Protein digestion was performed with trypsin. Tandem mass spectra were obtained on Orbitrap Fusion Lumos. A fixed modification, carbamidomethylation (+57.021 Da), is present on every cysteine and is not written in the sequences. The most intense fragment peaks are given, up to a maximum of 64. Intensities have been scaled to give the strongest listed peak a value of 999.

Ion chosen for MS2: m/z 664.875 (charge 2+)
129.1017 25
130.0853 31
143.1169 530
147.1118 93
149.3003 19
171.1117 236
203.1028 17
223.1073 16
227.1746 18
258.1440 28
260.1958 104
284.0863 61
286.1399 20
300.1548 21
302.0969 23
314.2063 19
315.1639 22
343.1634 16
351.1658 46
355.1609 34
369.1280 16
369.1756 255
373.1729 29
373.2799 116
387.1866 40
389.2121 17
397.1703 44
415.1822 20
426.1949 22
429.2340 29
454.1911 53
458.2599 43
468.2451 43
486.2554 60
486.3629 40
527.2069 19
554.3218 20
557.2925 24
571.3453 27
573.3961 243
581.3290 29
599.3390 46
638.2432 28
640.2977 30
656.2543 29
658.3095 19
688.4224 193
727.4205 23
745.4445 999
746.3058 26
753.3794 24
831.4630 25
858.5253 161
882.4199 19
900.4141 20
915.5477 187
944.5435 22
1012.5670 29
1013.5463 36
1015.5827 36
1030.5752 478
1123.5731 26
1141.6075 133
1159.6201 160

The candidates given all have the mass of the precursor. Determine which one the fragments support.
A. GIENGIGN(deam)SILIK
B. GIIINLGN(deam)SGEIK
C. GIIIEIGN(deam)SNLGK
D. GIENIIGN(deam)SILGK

(A)
Series b and y, matched ions: 11 for A, 3 for B, 2 for C and 4 for D.

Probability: 99%
Assigned peaks:
- y1, 147.1118
- y2, 260.1958
- y3, 373.2799
- y4, 486.3629
- y5, 573.3961
- y6, 688.4224
- y7, 745.4445
- y8, 858.5253
- y9, 915.5477
- b2, 171.1117
- b3, 300.1548
- y1-H2O, 129.1017
- y1-NH3, 130.0853
- y10-NH3, 1012.5670
- y11-NH3, 1141.6075
- b4-NH3, 397.1703
- b5-NH3, 454.1911
- a2, 143.1169
- int IL, 227.1746
- int IGN(deam), 286.1399
- int SIL, 314.2063
- int IGN(deam)S, 373.1729
- int N(deam)SIL, 429.2340